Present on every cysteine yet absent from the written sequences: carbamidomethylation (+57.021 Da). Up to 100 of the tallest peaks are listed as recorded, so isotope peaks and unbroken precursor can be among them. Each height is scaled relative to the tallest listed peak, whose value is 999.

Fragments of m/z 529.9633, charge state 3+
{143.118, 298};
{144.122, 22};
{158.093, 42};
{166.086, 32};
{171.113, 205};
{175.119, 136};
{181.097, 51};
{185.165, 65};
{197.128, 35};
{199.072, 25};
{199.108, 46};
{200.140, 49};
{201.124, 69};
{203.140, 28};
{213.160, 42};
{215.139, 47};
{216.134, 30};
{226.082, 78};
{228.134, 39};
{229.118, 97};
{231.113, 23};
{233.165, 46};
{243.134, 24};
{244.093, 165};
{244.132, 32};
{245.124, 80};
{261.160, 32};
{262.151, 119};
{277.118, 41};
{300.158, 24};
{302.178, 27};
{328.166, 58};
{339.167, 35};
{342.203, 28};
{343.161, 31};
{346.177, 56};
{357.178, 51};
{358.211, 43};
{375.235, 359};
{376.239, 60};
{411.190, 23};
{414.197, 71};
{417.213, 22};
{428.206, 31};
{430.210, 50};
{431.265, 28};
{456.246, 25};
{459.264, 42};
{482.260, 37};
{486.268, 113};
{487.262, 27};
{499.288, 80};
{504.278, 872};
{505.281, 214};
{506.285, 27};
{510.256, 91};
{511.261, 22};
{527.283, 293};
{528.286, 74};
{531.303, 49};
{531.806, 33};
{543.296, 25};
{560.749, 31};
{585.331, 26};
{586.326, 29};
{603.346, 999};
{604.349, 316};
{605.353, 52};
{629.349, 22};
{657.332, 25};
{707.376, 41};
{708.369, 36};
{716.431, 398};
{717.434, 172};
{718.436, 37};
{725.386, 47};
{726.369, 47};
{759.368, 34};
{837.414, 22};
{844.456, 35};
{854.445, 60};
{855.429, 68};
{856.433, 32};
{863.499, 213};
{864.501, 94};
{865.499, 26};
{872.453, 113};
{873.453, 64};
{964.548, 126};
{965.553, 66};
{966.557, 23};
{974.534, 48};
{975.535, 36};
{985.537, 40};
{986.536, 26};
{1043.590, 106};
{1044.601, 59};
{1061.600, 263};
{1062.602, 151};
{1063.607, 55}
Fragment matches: 175.119 is y1+; 262.151 is y2+; 375.235 is y3+; 504.278 is y4+; 603.346 is y5+; 302.178 is y5++; 716.431 is y6+; 863.499 is y7+; 964.548 is y8+; 1061.600 is y9+; 506.285 is y13+++; 171.113 is b2+; 300.158 is b3+; 414.197 is b4+; 527.283 is b5+; 725.386 is b7+; 872.453 is b8+; 985.537 is b9+; 158.093 is y1-NH3+; 245.124 is y2-NH3+; 358.211 is y3-NH3+; 486.268 is y4-H2O+; 244.132 is y4-NH3++; 585.331 is y5-H2O+; 586.326 is y5-NH3+; 1043.590 is y9-H2O+; 510.256 is b5-NH3+; 707.376 is b7-H2O+; 854.445 is b8-H2O+; 855.429 is b8-NH3+; 143.118 is a2+; 499.288 is a5+; 844.456 is a8+; 181.097 is int PT-H2O; 185.165 is int LV-CO; 199.108 is int PT; 200.140 is int NL-CO; 201.124 is int LS; 213.160 is int LV; 215.139 is int EL-CO; 226.082 is int EN-H2O; 228.134 is int NL; 229.118 is int VE; 233.165 is int FL-CO; 243.134 is int EL; 244.093 is int EN; 261.160 is int FL; 328.166 is int PTF-H2O; 339.167 is int ENL-H2O; 342.203 is int LVE; 343.161 is int VEN; 346.177 is int PTF; 357.178 is int ENL; 456.246 is int VENL; 459.264 is int LPTF; 144.122 is a2+ iso1; 376.239 is y3+ iso1; 505.281 is y4+ iso1; 511.261 is b5-NH3+ iso1; 528.286 is b5+ iso1; 604.349 is y5+ iso1; 605.353 is y5+ iso2; 717.434 is y6+ iso1; 718.436 is y6+ iso2; 856.433 is b8-NH3+ iso1; 864.501 is y7+ iso1; 865.499 is y7+ iso2; 873.453 is b8+ iso1; 965.553 is y8+ iso1; 966.557 is y8+ iso2; 986.536 is b9+ iso1; 1044.601 is y9-H2O+ iso1; 1062.602 is y9+ iso1; 1063.607 is y9+ iso2
Rank 1: AVENLPTFLVELSR, probability 99%
Modified residues: none
Calculated monoisotopic mass: 1586.8668 Da
Share of listed intensity explained: 91%
Cleavages seen: 13 of 13
Protein match: Importin subunit beta-1 (KPNB1, Q14974)
Location: 29-42
Measured neutral mass: 1586.868 Da

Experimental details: Sample organism: Homo sapiens. Conditions of this sample: strain: NB4; material: cells; medium: RPMI-1640; method: label-free nanoLC-MS/MS, Q Exactive, Top10 HCD. The data were collected using HCD fragmentation.